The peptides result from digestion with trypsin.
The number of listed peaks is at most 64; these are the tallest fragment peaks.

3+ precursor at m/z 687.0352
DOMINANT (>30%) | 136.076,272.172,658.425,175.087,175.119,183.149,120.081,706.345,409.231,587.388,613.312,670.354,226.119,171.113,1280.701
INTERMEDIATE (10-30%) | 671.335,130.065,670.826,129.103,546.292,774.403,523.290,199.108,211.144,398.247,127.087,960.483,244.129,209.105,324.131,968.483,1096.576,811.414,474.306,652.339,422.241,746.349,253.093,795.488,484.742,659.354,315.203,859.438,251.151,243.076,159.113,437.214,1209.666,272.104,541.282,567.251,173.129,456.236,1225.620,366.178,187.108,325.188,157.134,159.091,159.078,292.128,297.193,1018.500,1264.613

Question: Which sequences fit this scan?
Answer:
1. VSGVADHLAIDDAHALSIVR (confident)

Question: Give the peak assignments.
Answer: 658.43 -> y(6); 175.12 -> y(1); 587.39 -> y(5); 226.12 -> b(3)-H2O; 1280.70 -> y(12); 398.25 -> y(7)^2+; 244.13 -> b(3); 324.13 -> int(ADH); 1096.58 -> y(10); 474.31 -> y(4); 795.49 -> y(7); 159.11 -> a(2); 437.21 -> int(ADHL); 1209.67 -> y(11); 366.18 -> int(DHL); 187.11 -> b(2); 325.19 -> b(4)-H2O; 1264.61 -> b(13)

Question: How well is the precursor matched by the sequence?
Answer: That is an error of -1.0 ppm, since the calculated m/z is 687.0359.